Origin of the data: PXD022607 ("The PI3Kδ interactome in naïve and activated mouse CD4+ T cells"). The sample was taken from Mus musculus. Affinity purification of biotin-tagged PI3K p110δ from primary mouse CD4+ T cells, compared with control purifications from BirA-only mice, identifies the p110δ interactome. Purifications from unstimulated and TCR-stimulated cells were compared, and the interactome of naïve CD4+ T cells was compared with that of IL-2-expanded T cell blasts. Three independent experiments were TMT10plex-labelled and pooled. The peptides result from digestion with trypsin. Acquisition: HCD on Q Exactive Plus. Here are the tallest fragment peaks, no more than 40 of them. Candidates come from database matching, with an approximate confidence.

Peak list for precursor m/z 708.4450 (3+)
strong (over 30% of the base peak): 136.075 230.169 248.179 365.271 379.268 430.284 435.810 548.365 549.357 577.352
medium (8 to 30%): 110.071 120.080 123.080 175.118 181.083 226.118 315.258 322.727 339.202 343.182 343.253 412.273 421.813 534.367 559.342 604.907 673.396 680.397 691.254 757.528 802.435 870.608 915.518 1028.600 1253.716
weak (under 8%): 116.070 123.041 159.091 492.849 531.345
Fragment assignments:
| m/z | ion |
|---|---|
| 175.118 | y1 |
| 230.169 | whole tag |
| 322.727 | b2++ |
| 339.202 | int. LPQ |
| 379.268 | b3++ |
| 435.810 | b4++ |
| 548.365 | b6++ |
| 604.907 | b7++ |
| 673.396 | y6 |
| 757.528 | b3 |
| 802.435 | y7 |
| 870.608 | b4 |
| 915.518 | y8 |
| 1028.600 | y9 |
| 1253.716 | y11 |
Assignment: [TMT6plex]-K[TMT6plex]GLLPQILENLLSAR
Match probability: 99%
PTMs: a TMT 6/10/11-plex tag on the N-terminus and a TMT 6/10/11-plex tag on K1 | Molecular formula: C91[13C]8H173N23[15N]2O25 | Mass error: -5.3 ppm | Share of listed intensity explained: 34% | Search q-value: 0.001 | From protein: DNA polymerase delta catalytic subunit (Pold1, P52431)